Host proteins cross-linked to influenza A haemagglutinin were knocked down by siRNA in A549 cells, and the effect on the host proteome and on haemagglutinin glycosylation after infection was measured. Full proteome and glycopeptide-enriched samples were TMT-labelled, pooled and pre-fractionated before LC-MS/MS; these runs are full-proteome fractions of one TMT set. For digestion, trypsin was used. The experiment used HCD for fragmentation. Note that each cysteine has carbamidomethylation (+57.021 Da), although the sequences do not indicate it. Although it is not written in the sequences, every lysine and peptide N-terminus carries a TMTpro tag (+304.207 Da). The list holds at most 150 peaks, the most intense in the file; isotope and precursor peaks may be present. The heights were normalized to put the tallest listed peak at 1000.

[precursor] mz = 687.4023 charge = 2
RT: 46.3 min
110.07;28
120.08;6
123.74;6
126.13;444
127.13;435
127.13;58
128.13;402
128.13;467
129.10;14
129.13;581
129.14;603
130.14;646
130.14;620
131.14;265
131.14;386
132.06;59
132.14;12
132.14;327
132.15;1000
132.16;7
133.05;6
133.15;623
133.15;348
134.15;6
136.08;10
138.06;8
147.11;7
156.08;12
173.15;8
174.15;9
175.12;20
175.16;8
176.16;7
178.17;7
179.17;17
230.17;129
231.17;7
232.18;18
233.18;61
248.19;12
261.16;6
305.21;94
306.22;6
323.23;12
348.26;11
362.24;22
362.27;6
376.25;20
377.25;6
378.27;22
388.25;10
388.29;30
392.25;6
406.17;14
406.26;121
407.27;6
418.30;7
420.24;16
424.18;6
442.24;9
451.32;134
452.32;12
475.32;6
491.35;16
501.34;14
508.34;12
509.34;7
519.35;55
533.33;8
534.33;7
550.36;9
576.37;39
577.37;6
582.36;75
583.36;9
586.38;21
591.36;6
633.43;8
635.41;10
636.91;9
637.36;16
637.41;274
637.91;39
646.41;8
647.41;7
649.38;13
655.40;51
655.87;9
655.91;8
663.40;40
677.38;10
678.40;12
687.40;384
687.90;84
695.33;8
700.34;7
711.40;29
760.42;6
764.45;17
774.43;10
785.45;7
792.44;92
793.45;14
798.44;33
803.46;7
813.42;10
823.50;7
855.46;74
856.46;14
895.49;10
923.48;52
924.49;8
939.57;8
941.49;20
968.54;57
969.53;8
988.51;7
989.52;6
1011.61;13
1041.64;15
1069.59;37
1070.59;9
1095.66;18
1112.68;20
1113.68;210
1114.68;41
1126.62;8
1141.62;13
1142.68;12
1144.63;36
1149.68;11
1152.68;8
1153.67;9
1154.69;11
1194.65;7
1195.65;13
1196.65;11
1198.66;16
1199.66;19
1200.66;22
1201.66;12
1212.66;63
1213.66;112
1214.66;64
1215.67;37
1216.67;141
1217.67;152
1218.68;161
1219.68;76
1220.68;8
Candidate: LSASEMK
How sure: 95%
Formula: C47[13C]14H106N10[15N]4O18S
Calculated mass: 1372.7881 Da
Error: +1.4 ppm
Matched intensity: 73%
Cleavages seen: 5 of 6
Protein: Calcium and integrin-binding protein 1 (CIB1, Q99828)
Precursor neutral mass: 1372.790 Da
Marked peaks: y1 (451.32) | y2 (582.36) | y3 (711.40) | y4 (798.44) | b1 (418.30) | b3 (576.37) | b4 (663.40) | b5 (792.44) | b6 (923.48) | b5-18 (774.43) | a4 (635.41) | a5 (764.45) | a6 (895.49) | parent-18^2 (678.40) | parent^2 (687.40) | cleaved tag (305.21) | reporter (126.13) | reporter (127.13) | reporter (127.13) | reporter (128.13) | reporter (128.13) | reporter (129.13) | reporter (129.14) | reporter (130.14) | reporter (130.14) | reporter (131.14) | reporter (131.14) | reporter (132.14) | reporter (132.14) | reporter (132.15) | reporter (133.15) | reporter (133.15) | reporter (134.15) | cleaved tag+i (306.22) | y1+i (452.32) | b3+i (577.37) | y2+i (583.36) | parent^2+i (687.90) | b5+i (793.45) | b6+i (924.49)